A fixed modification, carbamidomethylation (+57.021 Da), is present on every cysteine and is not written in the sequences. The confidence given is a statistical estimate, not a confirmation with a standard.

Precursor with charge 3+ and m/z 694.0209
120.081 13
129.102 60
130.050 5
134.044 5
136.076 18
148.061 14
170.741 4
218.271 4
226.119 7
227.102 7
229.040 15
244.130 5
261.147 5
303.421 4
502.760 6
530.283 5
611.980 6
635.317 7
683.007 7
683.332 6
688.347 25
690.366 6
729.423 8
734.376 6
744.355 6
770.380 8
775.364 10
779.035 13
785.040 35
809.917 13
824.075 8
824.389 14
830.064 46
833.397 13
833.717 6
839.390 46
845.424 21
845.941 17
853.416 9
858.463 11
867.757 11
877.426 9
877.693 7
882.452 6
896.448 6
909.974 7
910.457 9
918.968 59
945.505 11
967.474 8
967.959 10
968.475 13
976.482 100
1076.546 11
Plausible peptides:
* KDFASRGIEMSEVRLNLD, 0.99
Elemental formula: C88H146N26O30S
Bond coverage: 10 of 17
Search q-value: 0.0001
From protein: Dihydrolipoyl dehydrogenase, mitochondrial (DLD, P09622)
Position in protein: 104-121
Species: Homo sapiens
Precursor neutral mass: 2079.041 Da
Residues the ladder does not order: S5-R6, G7-E9, V13-L17
Annotation:
* 120.081 = imm(F)
* 134.044 = y1
* 226.119 = b2-H2O
* 227.102 = b2-NH3
* 244.130 = b2
* 502.760 = b9++
* 688.347 = y12++
* 729.423 = y6
* 809.917 = y14++
* 845.424 = y15++
* 858.463 = y7
* 909.974 = y16-H2O++
* 910.457 = y16-NH3++
* 918.968 = y16++
* 945.505 = y8
* 967.474 = y17-H2O++
* 967.959 = y17-NH3++
* 976.482 = y17++
* 1076.546 = y9

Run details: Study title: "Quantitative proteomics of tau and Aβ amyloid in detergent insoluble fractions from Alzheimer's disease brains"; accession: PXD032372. The analysed material came from Homo sapiens. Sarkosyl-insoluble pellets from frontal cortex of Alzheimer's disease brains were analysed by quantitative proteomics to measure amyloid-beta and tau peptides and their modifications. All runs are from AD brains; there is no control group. Sample conditions: material: frontal cortex; clinical group: Alzheimer's disease. Protease for the digest: Lys-N. Setup: Orbitrap Eclipse, HCD.